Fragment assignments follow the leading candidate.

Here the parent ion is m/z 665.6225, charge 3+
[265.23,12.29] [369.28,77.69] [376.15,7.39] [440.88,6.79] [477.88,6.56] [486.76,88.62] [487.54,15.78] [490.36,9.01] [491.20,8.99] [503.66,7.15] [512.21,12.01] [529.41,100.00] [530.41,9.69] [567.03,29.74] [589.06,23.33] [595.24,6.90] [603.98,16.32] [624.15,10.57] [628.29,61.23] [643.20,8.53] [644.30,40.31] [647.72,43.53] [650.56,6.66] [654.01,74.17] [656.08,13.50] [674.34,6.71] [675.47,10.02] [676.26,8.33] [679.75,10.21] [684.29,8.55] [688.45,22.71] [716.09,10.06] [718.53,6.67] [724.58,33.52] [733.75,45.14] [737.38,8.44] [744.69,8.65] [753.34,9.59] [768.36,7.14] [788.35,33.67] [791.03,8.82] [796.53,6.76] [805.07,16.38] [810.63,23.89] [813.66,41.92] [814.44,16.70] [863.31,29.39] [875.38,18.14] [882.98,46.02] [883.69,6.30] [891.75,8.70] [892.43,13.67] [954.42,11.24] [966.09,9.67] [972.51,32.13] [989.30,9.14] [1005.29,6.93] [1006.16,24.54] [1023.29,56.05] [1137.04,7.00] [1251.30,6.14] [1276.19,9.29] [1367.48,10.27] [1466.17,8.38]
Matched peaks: 369.28 = y3, 529.41 = y4, 265.23 = y4^2, 628.29 = y5, 788.35 = y6, 875.38 = y7, 972.51 = y8, 486.76 = y8^2, 567.03 = y9^2, 624.15 = y10^2, 753.34 = y13^2, 810.63 = y14^2, 891.75 = y15^2, 376.15 = b3, 490.36 = b4, 863.31 = b8, 1023.29 = b9, 1367.48 = b12, 684.29 = b12^2, 733.75 = b13^2, 813.66 = b14^2, 954.42 = y8-18, 477.88 = y8-18^2, 882.98 = y15-18^2, 643.20 = b6-18, 644.30 = b6-17, 1005.29 = b9-18, 595.24 = b11-18^2, 675.47 = b12-18^2, 805.07 = b14-18^2, 512.21 = b9^2 or y4-17, 530.41 = y4 13C
Top hit: LVYNGNSDC[Carbamidomethyl]PSC[Carbamidomethyl]VC[Carbamidomethyl]PPR (high, 99%)
Calculated mass: 1993.8445 Da
Precursor error: +0.6 ppm
Backbone bonds with an ion: 11 of 16
Order not fixed by the main ion series: L1-V2, G5-S7, P15-R17

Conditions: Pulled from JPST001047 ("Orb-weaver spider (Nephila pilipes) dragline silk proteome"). The sample analysed here came from Nephila pilipes. Proteins were subjected to digestion with trypsin. Instrument used: LTQ Orbitrap. Fragment m/z values are accurate only to about 0.5.